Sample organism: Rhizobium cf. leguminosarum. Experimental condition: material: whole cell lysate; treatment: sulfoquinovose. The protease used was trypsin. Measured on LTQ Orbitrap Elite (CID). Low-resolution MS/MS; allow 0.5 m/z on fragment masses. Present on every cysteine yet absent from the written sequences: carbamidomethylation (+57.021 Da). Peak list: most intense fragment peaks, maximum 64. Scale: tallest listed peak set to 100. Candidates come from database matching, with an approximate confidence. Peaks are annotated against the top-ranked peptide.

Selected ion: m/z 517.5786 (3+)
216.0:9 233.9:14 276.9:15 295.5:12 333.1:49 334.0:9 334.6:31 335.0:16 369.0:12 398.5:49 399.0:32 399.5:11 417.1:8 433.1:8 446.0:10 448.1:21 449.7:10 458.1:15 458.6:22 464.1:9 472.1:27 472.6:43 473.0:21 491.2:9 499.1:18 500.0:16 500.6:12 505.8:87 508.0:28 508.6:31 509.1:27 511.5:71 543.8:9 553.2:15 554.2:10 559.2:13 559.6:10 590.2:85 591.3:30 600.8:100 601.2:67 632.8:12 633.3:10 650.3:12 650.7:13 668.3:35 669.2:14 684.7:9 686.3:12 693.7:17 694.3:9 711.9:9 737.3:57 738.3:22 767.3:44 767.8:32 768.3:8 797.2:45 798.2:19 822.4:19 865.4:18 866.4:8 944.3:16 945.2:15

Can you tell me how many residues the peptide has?
Number of residues: 14.

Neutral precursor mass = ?
By the relation M = (m/z − 1.00728) × 3, M is 1549.714 Da.

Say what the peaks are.
m/z 216.0: b2
m/z 233.9: y2
m/z 333.1: y3
m/z 369.0: y7++
m/z 417.1: b4-NH3
m/z 433.1: y8++
m/z 448.1: y4
m/z 511.5: precursor-H2O+++
m/z 553.2: b5-H2O
m/z 559.2: y10++
m/z 590.2: y6
m/z 591.3: y6 iso1
m/z 632.8: y11++
m/z 668.3: y12++
m/z 686.3: b6
m/z 711.9: y13++
m/z 737.3: y7
m/z 738.3: y7 iso1
m/z 865.4: y8
m/z 866.4: y8 iso1

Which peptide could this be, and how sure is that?
QSAFHDQFAADVSK 0.99